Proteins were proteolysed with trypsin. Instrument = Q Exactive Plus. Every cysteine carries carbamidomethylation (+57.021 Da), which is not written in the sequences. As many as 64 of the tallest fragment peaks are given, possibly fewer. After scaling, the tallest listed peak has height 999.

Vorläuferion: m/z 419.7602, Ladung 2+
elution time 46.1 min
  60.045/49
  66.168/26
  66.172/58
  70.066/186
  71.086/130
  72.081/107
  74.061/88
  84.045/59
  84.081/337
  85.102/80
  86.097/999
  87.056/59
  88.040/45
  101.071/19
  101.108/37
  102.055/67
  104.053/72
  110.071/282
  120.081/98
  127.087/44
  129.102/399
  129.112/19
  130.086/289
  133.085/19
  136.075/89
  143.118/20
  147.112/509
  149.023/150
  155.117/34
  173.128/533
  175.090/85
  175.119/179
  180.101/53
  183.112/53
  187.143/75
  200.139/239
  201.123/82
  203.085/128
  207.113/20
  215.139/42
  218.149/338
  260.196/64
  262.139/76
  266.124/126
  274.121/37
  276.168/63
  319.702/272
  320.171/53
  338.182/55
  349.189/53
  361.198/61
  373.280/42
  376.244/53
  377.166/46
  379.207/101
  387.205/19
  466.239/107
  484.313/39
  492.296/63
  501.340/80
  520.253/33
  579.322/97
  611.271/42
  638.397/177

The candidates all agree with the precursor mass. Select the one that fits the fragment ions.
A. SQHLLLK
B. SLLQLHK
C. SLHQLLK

C
Compare the matched b and y ions: 6 for A, 5 for B and 11 for C.

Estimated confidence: confident, 99%
Fragment ions:
60.045 a1
84.045 immonium Q-NH3
84.081 immonium K-NH3
86.097 immonium L/I
101.071 immonium Q
101.108 immonium K
110.071 immonium H
129.102 y1-H2O
130.086 y1-NH3
147.112 y1
173.128 a2
183.112 b2-H2O
201.123 b2
260.196 y2
266.124 HQ internal
319.702 y5 2+
320.171 b3-H2O
338.182 b3
373.280 y3
376.244 y6 2+
379.207 LHQ internal
466.239 b4
484.313 y4-NH3
501.340 y4
579.322 b5
638.397 y5